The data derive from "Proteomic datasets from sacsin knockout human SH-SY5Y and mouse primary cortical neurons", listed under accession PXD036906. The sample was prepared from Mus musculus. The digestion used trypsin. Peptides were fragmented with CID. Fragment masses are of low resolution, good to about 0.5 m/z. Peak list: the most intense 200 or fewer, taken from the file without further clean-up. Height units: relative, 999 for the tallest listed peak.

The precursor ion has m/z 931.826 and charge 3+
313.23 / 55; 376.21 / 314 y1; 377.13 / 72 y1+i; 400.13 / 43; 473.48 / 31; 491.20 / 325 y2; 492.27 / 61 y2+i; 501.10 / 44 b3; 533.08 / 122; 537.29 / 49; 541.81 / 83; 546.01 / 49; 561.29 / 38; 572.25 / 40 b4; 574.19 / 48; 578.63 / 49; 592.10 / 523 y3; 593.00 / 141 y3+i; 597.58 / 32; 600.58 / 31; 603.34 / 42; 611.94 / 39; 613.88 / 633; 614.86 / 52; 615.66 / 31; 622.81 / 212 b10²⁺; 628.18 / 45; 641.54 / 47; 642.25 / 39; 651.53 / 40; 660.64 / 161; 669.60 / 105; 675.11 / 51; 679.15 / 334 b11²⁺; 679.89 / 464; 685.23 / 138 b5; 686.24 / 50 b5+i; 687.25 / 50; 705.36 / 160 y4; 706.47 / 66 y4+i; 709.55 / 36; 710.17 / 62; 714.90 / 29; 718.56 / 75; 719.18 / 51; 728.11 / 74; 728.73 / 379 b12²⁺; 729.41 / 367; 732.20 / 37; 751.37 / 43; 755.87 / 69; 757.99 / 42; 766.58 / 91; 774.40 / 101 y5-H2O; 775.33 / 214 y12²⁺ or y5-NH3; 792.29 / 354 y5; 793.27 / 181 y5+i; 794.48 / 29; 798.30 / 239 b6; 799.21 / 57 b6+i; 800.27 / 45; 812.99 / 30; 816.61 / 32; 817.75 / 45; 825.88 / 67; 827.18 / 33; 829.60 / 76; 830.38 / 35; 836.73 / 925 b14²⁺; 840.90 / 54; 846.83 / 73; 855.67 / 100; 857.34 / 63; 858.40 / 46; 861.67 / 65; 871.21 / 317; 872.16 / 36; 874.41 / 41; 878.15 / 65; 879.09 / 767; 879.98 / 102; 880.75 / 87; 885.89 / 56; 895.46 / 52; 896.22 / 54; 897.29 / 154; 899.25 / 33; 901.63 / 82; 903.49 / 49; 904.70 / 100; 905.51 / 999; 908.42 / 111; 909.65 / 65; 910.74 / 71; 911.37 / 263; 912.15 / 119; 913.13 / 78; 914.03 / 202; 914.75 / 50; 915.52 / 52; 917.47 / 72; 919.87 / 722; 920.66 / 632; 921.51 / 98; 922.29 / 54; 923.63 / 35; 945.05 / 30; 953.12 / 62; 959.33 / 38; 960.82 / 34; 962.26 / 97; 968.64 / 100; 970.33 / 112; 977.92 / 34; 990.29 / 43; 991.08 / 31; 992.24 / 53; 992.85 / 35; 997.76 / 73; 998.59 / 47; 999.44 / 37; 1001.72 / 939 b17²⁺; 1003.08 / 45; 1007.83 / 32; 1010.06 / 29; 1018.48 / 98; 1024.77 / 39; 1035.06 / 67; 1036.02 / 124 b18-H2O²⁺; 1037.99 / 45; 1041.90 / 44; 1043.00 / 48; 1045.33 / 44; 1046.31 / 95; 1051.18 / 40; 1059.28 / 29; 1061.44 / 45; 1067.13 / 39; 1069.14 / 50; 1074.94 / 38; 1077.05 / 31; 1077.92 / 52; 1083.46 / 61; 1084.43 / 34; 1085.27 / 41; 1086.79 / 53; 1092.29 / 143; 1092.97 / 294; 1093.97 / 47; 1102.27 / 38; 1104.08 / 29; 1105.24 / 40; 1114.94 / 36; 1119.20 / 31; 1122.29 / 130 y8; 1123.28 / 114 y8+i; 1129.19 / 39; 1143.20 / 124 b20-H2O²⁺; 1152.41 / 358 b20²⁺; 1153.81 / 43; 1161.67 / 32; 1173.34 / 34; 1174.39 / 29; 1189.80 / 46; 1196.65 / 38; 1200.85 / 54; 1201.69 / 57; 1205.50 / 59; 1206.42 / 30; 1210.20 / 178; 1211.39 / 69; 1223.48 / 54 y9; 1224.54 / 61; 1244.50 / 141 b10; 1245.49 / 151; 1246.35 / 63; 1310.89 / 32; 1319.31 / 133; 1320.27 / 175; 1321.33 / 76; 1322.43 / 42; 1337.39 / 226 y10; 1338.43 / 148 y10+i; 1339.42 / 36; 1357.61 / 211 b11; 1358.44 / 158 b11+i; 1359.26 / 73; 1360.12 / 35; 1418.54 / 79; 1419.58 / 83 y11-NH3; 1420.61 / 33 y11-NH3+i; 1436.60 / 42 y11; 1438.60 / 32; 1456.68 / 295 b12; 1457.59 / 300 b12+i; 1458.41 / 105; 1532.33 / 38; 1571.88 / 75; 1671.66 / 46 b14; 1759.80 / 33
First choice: [+229.1629]-GDVALLNC[+57.0215]TAIVNTSNESLTDK[+229.1629] (almost certain)
Calculated mass: 2792.4632 Da | Share of listed intensity explained: 37% | Cleavages seen: 14 of 21 | Protein: Ganglioside-induced differentiation-associated protein 2 (Gdap2, Q9DBL2) | Neutral mass: 2792.456 Da | Order not shown by the fragments: G1-V3, N7-A10, S15-E17